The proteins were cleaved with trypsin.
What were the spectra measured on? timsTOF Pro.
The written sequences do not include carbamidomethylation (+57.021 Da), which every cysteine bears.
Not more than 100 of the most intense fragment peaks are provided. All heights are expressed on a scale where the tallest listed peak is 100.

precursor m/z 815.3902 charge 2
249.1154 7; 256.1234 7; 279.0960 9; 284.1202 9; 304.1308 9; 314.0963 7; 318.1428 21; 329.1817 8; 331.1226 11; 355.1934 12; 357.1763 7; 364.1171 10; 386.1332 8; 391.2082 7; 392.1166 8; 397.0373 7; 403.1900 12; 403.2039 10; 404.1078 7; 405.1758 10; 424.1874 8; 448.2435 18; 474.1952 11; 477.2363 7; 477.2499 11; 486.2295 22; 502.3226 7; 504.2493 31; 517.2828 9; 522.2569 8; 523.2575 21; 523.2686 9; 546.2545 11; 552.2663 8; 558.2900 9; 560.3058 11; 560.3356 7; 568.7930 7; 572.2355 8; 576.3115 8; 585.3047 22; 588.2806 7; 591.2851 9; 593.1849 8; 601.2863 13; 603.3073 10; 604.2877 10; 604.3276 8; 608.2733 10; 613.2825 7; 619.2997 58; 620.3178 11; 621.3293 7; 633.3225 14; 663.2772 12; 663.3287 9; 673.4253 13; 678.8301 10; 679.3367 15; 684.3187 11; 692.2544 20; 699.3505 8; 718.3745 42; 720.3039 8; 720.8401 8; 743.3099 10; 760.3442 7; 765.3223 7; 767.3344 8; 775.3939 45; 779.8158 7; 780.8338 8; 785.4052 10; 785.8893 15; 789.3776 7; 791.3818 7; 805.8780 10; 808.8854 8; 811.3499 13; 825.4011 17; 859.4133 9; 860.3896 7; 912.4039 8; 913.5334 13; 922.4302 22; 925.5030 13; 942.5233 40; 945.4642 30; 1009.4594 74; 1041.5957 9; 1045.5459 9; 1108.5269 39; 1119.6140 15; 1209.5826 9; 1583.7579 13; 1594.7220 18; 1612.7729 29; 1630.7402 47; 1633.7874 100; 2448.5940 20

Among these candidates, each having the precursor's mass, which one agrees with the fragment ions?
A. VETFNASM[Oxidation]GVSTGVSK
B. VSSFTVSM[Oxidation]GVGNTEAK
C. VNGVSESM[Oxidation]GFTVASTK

(B)
Count the b and y ions that match: 2 for A, 12 for B and 0 for C.

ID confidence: confident
Peaks accounted for:
m/z 1009.4594: y10
m/z 619.2997: y6
m/z 775.3939: y8
m/z 718.3745: y7
m/z 1108.5269: y11
m/z 504.2493: b5-H2O
m/z 945.4642: y10-CH4SO
m/z 922.4302: y9
m/z 448.2435: y4
m/z 679.3367: y13^2+ M+1
m/z 601.2863: y6-H2O
m/z 546.2545: y11-NH3^2+
m/z 603.3073: b6-H2O
m/z 678.8301: y13^2+
m/z 403.2039: b4-H2O
m/z 304.1308: int M[Oxidation]GV
m/z 1209.5826: y12
m/z 329.1817: y3-H2O
m/z 522.2569: b5
m/z 912.4039: b9
m/z 621.3293: b6